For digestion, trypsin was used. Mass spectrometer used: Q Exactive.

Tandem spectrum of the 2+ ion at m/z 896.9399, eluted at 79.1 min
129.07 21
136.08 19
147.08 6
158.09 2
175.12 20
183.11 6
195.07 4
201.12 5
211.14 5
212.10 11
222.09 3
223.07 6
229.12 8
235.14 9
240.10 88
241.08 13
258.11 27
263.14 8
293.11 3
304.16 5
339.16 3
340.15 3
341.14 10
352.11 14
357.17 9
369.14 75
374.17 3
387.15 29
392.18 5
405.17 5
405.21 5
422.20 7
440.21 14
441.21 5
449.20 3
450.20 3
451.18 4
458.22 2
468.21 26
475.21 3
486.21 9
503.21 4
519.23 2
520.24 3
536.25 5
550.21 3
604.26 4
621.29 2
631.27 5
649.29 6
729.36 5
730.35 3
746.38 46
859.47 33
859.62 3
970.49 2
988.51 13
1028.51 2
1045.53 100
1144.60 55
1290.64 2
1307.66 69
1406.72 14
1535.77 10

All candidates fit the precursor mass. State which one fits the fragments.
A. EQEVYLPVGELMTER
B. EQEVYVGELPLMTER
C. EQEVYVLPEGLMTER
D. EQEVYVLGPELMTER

The answer is B. Matched b and y ions by option: 12 for A, 16 for B, 13 for C and 13 for D.

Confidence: 99%
Peaks accounted for:
1045.53: y9
240.10: b2-18
369.14: b3-18
1307.66: y11
1144.60: y10
746.38: y6
859.47: y7
387.15: b3
258.11: b2
468.21: b4-18
175.12: y1
136.08: imm Y
1406.72: y12
988.51: y8
241.08: b2-17
1535.77: y13
235.14: VY-28 internal
486.21: b4
357.17: QEV internal
229.12: EV internal
263.14: VY internal
649.29: b5
729.36: y6-17
405.21: y3
392.18: EVY internal
304.16: y2
201.12: EV-28 internal
631.27: b5-18
211.14: LP internal
536.25: y4
374.17: EVY-18 internal
339.16: QEV-18 internal
449.20: YVGE internal
520.24: QEVY internal
1028.51: y9-17
621.29: a5
1290.64: y11-17
158.09: y1-17
458.22: a4